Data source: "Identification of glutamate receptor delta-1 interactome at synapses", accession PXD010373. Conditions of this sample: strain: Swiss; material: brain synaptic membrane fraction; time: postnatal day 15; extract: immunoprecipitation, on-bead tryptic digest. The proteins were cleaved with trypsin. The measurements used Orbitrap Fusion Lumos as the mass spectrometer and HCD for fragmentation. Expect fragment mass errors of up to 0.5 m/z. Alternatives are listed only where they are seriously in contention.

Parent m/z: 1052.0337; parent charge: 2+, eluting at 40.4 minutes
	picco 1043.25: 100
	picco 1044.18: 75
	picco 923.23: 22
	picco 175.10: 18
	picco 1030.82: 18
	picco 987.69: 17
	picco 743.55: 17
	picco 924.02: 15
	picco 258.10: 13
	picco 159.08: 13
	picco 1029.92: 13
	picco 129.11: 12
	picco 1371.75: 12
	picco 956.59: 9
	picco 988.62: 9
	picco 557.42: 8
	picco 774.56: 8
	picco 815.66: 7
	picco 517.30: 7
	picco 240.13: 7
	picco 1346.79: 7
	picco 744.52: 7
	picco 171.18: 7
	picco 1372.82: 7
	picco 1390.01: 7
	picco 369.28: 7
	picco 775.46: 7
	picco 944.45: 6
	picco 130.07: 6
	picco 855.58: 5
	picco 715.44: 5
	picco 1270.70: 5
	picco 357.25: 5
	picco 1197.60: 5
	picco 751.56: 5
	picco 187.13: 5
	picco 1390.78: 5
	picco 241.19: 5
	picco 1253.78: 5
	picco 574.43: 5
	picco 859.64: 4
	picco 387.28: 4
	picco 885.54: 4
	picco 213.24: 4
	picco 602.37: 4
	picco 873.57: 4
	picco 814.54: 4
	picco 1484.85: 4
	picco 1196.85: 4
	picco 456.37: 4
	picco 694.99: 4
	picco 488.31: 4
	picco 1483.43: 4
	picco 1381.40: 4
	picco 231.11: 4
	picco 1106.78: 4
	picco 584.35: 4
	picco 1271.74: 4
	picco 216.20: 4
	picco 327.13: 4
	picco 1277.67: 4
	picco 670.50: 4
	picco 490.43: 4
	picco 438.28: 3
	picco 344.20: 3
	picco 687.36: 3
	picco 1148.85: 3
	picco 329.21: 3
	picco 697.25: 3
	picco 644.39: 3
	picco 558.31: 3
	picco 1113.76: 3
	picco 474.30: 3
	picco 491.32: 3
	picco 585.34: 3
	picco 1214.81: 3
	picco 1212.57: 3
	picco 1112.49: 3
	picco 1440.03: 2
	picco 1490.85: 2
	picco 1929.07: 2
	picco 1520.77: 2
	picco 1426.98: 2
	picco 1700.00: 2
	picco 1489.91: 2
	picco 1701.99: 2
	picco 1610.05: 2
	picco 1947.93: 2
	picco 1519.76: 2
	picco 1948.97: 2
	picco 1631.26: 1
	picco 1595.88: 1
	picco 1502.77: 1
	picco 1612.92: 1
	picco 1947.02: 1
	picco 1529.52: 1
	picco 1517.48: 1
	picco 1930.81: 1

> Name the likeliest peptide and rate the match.
EEQSQITSQVTGQIGWRR
Chance of being right: 0.99

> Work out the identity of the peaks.
imm. W (159.08), y1 (175.10), a2 (231.11), b3-18 (369.28), b3 (387.28), b4-18 (456.37), b4 (474.30), y3 (517.30), y4-17 (557.42), y4-17 13C (558.31), b5-18 (584.35), b5 (602.37), y11^2 (644.39), y5-17 (670.50), y12^2 (694.99), b6-18 (697.25), b6 (715.44), y13^2 (751.56), y7-17 (855.58), b8-18 (885.54), y16^2 (923.23), y8-17 (956.59), y17^2 (987.69), precursor-18^2 (1043.25), b10-18 (1112.49), y12-17 (1371.75), y12-17 13C (1372.82), y13-17 (1484.85), y15-17 (1700.00), b17 (1929.07)

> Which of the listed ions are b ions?
b3, b4, b5, b6 and b17.

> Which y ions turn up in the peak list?
y1, y3, y11, y12, y13, y16 and y17.

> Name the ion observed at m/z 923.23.
Ion: y16^2. m/z: 923.23. Corresponds to the last 16 residues (QSQITSQVTGQIGWRR), charge 2+.

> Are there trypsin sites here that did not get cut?
1, C-terminal to R17.